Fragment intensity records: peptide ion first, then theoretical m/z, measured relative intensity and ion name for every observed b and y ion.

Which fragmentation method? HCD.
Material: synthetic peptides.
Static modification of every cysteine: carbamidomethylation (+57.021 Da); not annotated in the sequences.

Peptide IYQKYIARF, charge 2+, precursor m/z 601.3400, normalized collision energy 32
166.086=78 "y1"
277.155=250 "b2"
322.187=60 "y2"
393.224=171 "y3"
399.237=75 "y6 2+"
405.213=129 "b3"
463.266=136 "y7 2+"
506.309=340 "y4"
544.798=456 "y8 2+"
669.372=989 "y5"
696.372=88 "b5"
797.467=1000 "y6"
925.525=855 "y7"
1088.589=196 "y8"

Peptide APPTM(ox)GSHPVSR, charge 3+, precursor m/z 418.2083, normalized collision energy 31
169.097=378 "b2"
175.119=617 "y1"
229.640=286 "y4 2+"
361.219=115 "y3"
443.714=129 "y8 2+"
458.272=695 "y4"
494.237=420 "y9 2+"
542.764=1000 "y10 2+"
591.290=143 "y11 2+"
595.331=154 "y5"
739.385=122 "y7"

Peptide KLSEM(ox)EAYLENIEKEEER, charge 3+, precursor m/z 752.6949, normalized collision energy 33
175.119=748 "y1"
217.106=11 "y3 2+"
242.186=273 "b2"
303.152=38 "b5 2+"
304.162=866 "y2"
329.218=90 "b3"
345.674=230 "y5 2+"
367.673=141 "b6 2+"
403.192=171 "b7 2+"
410.196=114 "y6 2+"
433.204=413 "y3"
458.261=77 "b4"
466.738=150 "y7 2+"
484.723=65 "b8 2+"
523.759=265 "y8 2+"
562.247=664 "y4"
588.281=148 "y9 2+"
605.296=58 "b5"
605.787=26 "b10 2+"
644.823=119 "y10 2+"
662.808=13 "b11 2+"
690.342=732 "y5"
719.350=25 "b12 2+"
726.354=134 "y11 2+"
734.339=179 "b6"
761.873=113 "y12 2+"
805.376=407 "b7"
819.384=1000 "y6"
826.394=59 "y13 2+"
899.912=50 "y14 2+"
932.468=294 "y7"
964.433=22 "y15 2+"
968.439=405 "b8"
976.961=85 "b16 2+"
1007.949=112 "y16 2+"
1046.511=410 "y8"
1064.491=55 "y17 2+"
1081.523=126 "b9"
1175.554=244 "y9"
1210.566=55 "b10"
1288.638=38 "y10"